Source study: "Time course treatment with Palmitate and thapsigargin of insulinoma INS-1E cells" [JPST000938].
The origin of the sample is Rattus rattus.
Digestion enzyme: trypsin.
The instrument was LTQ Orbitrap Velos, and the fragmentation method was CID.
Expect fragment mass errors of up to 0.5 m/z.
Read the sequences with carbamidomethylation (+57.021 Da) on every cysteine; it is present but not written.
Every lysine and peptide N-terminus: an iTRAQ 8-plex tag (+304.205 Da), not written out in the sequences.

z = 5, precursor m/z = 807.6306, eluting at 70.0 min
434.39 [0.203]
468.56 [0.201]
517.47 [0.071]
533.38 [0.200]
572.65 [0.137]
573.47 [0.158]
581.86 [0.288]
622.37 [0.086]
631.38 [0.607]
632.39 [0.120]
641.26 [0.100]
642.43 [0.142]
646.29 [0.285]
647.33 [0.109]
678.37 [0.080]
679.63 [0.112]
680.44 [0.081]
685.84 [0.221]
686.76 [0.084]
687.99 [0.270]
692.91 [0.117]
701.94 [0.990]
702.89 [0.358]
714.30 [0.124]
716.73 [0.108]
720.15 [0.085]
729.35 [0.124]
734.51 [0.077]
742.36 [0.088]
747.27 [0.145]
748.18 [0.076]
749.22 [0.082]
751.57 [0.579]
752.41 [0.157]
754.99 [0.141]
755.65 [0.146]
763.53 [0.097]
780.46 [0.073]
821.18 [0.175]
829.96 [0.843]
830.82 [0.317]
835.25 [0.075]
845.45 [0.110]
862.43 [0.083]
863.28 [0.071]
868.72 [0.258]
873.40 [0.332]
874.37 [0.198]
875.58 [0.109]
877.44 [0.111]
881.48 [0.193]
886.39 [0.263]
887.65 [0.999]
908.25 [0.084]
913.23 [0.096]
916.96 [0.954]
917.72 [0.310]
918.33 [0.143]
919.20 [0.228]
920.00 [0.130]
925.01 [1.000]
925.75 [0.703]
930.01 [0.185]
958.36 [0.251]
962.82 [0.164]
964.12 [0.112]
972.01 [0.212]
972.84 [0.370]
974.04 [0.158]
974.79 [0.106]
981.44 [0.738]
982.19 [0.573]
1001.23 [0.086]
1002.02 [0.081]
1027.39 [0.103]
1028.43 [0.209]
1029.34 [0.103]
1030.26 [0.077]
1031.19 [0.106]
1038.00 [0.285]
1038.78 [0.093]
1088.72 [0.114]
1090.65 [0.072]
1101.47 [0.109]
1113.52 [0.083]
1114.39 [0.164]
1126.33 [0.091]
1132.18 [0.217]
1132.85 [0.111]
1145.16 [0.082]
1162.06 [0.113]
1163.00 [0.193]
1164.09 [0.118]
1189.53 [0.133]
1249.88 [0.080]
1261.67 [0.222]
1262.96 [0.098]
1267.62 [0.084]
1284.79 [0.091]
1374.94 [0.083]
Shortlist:
1) EVLTGNDEVIGQVLSTLESEDVPYTAALTAVRPSR 0.99
Chemical formula: C168[13C]7H289N46[15N]O61; Matched intensity: 30%; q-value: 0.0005; Measured neutral mass: 4033.117 Da
Marked peaks: [(434.39, "b1"), (517.47, "b7²⁺"), (533.38, "b2"), (646.29, "b3"), (647.33, "b3 iso1"), (701.94, "y13²⁺"), (751.57, "y14²⁺"), (780.46, "b12²⁺"), (873.40, "y16²⁺"), (887.65, "y25³⁺"), (916.96, "y17²⁺"), (981.44, "y18²⁺"), (1038.00, "y19²⁺"), (1088.72, "y20²⁺"), (1132.18, "y21²⁺"), (1145.16, "b19²⁺"), (1261.67, "b9")]